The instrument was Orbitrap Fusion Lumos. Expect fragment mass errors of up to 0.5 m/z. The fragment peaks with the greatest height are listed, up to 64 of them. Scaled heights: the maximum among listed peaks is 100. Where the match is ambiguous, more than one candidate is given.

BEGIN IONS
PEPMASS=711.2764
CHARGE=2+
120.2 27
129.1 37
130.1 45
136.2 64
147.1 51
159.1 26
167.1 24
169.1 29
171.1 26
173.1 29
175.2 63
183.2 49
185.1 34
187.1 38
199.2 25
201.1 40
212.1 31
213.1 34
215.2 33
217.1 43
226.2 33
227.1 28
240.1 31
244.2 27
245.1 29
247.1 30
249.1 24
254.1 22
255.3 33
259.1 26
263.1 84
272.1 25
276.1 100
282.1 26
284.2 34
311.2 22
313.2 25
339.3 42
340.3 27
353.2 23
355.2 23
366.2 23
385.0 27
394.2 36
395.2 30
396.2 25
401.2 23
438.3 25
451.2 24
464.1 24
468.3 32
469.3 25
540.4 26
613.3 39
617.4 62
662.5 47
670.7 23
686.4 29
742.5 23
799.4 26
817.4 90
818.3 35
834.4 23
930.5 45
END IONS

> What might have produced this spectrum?
FDMLMS(ph)PEDTR - near certain

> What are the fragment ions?
ion	m/z
y1	175.2
b2-H2O	245.1
b2	263.1
y2	276.1
a3	366.2
b3	394.2
y5	617.4
precursor-H3PO4++	662.5
y6-H3PO4	686.4
y7-H3PO4	817.4
y7-H3PO4 isotope	818.3
y8-H3PO4	930.5

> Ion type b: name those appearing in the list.
b2 and b3.

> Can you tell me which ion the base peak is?
The signal at m/z 276.1 corresponds to y2, namely the last 2 residues (TR), charge 1+.

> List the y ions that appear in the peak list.
y1, y2 and y5.